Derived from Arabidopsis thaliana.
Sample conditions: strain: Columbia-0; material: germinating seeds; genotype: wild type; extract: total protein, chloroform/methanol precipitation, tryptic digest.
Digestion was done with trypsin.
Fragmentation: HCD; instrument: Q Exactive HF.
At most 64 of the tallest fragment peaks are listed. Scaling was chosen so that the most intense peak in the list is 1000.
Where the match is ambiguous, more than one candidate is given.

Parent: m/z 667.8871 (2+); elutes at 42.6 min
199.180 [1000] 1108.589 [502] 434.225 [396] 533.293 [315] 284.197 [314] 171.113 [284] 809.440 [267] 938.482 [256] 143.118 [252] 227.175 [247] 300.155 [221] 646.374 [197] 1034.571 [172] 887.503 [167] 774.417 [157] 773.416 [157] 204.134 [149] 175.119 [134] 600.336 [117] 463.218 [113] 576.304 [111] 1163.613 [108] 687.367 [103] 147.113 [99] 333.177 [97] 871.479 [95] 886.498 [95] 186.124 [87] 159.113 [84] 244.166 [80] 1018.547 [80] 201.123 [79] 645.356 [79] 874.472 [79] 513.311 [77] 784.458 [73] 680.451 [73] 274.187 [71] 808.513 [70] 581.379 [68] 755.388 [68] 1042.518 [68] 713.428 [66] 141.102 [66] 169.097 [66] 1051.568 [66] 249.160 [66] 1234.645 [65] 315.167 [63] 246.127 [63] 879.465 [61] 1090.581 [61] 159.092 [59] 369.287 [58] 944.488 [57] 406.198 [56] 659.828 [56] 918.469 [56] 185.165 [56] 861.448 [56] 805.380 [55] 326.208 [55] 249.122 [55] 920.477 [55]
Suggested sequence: LIGLEYIVTEK[Carbamidomethyl]
Confidence in the match: 0.70
Lower-ranked matches: none of these (confidence 0.30)
Measured neutral mass: 1333.760 Da
Ion assignments:
143.118	IG-CO internal
171.113	IG internal
186.124	y1-H2O
199.180	a2
201.123	VT internal
204.134	y1
227.175	b2
284.197	b3
300.155	GLE internal
315.167	y2-H2O
333.177	y2
406.198	LEY internal
434.225	y3
463.218	GLEY internal
533.293	y4
646.374	y5
784.458	b7-H2O
809.440	y6
920.477	y7-H2O
938.482	y7
1051.568	y8
1090.581	y9-H2O
1108.589	y9